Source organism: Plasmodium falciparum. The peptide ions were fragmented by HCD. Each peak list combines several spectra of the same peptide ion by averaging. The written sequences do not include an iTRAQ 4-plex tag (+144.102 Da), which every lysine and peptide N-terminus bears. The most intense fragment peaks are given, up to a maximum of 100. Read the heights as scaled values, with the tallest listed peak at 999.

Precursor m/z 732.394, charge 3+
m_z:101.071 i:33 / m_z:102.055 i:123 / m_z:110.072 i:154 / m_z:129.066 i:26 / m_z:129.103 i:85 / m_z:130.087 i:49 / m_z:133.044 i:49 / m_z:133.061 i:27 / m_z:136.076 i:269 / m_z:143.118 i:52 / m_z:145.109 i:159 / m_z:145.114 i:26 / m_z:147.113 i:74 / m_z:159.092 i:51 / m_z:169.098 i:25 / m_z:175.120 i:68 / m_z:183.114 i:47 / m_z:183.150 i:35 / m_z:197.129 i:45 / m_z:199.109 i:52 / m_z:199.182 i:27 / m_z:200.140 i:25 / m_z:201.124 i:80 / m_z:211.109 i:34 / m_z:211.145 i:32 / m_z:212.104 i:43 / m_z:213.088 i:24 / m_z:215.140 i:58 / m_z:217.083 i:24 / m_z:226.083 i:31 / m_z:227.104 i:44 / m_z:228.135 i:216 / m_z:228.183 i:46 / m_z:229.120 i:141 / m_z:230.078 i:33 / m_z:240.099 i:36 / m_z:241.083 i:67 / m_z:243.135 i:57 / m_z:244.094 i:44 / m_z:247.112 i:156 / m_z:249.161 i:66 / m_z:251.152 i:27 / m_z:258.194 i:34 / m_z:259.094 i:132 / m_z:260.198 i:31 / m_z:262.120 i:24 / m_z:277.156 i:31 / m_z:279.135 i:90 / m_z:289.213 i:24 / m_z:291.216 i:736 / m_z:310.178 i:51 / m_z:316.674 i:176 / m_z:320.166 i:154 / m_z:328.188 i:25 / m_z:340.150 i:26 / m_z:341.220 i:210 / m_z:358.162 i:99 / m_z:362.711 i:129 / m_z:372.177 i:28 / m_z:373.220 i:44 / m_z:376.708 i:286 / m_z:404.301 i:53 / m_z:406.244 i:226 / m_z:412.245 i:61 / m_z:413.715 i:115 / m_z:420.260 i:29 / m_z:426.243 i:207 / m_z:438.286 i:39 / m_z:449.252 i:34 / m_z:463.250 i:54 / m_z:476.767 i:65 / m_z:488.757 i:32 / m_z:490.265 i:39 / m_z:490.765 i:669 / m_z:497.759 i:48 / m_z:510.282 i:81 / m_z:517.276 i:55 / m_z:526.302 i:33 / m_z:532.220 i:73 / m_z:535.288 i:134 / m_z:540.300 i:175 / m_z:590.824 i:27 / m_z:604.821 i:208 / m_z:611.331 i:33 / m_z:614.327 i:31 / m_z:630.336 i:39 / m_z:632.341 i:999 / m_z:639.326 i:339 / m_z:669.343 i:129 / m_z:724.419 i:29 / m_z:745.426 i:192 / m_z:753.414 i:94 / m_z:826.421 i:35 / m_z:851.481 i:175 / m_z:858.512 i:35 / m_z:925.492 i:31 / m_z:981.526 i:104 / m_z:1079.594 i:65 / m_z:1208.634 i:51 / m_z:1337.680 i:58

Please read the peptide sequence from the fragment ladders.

Precursor (3+) at m/z 732.394: neutral mass 2194.160 Da.

y series | from C-terminus | start H2O + H+ (19.018):
y1 291.216: +272.198 = K(+144.10)
y2 406.244: +115.028 = D
y3 535.288: +129.044 = E
y4 632.341: +97.053 = P
y5 745.426: +113.085 = L/I
y6 858.512: +113.086 = L/I
Final y -> MH+: 1336.66 = a stretch of undetermined residues

b series, N-terminal end first, starting from the mass of a proton (1.007):
b2 373.220: +372.213 = a gap that may be D + L/I, or E + V, or M + P, after taking off the terminal +144.10 (this step gives no order)
b3 510.282: +137.062 = H
b4 639.326: +129.044 = E
b6 851.481: +212.155 = a gap that may be L/I + V (this step gives no order)
b8 1079.594: +228.113 = a gap that may be D + L/I, or E + V, or M + P (this step gives no order)
b9 1208.634: +129.040 = E
b10 1337.680: +129.046 = E

Together the steps give [gap 372.213]HE[gap 212.155][gap 228.113]EELLPEDK, with each open stretch written as its mass. Any L could be I.

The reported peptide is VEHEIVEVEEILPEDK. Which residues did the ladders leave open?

- [iTRAQ4plex]-VE: calculated 372.213, observed 372.213
- IV: calculated 212.152, observed 212.155
- EV: calculated 228.111, observed 228.113
Calculated mass 2194.161 Da; observed 2194.160 Da.

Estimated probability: 99%
Assignments: 102.055 = imm. E | 110.072 = imm. H | 145.109 = tag ion | 183.150 = int(LP-CO) | 199.109 = int(PE-CO) | 201.124 = int(VE-CO) | 211.109 = int(VE-H2O) | 211.145 = int(LP) | 215.140 = int(EI-CO) | 227.104 = int(PE) | 229.120 = int(VE) | 241.083 = int(EE-H2O) | 243.135 = int(EI) | 259.094 = int(EE) | 291.216 = y1 | 310.178 = int(VEV-H2O) | 316.674 = y4++ | 320.166 = b4++ | 328.188 = int(VEV) | 340.150 = int(EVE-H2O) | 358.162 = int(EVE) | 372.177 = int(EEI) | 373.220 = b2 | 376.708 = b5++ | 406.244 = y2 | 426.243 = b6++ | 490.765 = b7++ | 510.282 = b3 | 517.276 = y3-H2O | 535.288 = y3 | 540.300 = b8++ | 604.821 = b9++ | 611.331 = a4 | 614.327 = y4-H2O | 632.341 = y4 | 639.326 = b4 | 669.343 = b10++ | 745.426 = y5 | 851.481 = b6 | 858.512 = y6 | 1079.594 = b8 | 1208.634 = b9 | 1337.680 = b10